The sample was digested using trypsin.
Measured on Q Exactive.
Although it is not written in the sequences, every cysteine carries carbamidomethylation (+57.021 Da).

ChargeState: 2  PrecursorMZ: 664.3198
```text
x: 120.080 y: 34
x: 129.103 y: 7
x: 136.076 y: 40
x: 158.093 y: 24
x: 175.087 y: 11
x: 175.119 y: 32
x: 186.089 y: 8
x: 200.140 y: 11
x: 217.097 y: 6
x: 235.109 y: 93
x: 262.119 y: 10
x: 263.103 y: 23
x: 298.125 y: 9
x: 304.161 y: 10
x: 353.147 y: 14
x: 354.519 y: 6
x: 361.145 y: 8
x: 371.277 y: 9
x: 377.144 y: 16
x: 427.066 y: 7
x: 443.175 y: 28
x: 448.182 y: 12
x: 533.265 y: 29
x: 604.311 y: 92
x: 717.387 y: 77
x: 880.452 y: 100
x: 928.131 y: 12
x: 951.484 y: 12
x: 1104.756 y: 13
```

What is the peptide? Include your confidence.
DFNAYLAGATER
Est. probability: 99%

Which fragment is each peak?
ion	m/z
y1	175.12
y2	304.16
y5	533.27
y6	604.31
y7	717.39
y8	880.45
y9	951.48
b2	263.10
b3	377.14
b4	448.18
y1-NH3	158.09
a2	235.11
internal-NA	186.09
internal-FN	262.12
imm. F	120.08
imm. Y	136.08

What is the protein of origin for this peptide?
peptidylprolyl isomerase (HMPREF9195_00363, A0AA87TFK2, Treponema medium), residues 212 to 223.

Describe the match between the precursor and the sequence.
The m/z should be 664.3175 in theory, so the error is +3.5 ppm.

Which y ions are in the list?
y1, y2, y5, y6, y7, y8 and y9.